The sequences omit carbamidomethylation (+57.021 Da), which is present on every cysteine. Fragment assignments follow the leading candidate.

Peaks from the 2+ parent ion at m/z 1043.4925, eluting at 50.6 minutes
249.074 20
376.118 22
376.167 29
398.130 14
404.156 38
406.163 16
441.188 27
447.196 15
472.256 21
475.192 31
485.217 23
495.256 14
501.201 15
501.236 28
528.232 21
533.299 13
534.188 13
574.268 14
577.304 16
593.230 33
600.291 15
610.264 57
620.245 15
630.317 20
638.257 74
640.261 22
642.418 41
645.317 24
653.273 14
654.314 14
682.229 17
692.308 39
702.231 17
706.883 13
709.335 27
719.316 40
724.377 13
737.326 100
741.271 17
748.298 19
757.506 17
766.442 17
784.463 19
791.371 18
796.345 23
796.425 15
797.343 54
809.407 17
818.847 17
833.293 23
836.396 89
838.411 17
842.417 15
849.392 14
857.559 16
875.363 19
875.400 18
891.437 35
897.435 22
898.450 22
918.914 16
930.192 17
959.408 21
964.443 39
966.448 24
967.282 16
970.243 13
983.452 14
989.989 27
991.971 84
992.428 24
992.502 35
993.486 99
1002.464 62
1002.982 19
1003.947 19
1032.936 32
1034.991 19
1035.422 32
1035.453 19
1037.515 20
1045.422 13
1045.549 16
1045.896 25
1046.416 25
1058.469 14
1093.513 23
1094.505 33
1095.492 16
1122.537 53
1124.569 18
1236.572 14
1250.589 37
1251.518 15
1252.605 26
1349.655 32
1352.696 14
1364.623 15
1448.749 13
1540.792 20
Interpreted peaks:
y6: 724.377
y9: 993.486
y10: 1122.537
y11: 1250.589
y12: 1349.655
y13: 1448.749
y16^2: 891.437
b4: 404.156
b5: 475.192
b6: 638.257
b7: 737.326
b8: 836.396
b9: 964.443
b10: 1093.513
b6-H2O: 620.245
b7-H2O: 719.316
a6: 610.264
a7: 709.335
prec-NH3^2: 1034.991
Candidate sequences:
- SCGVAYVVQEPGDYEVSVK (prob. 99%)
PTMs: only the fixed ones | Chemical formula: C91H140N22O32S | Bonds covered: 9 of 18 | Source protein: Filamin-A (FLNA, P21333) | Neutral mass: 2084.970 Da | Residues the ladder does not order: S1-G3, P11-D13, Y14-K19

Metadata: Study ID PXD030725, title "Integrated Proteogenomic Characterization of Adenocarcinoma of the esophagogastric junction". Species of origin: Homo sapiens. Recorded for this sample: material: esophagogastric junction tissue. The proteins were cleaved with trypsin. Spectrometer: autoflex.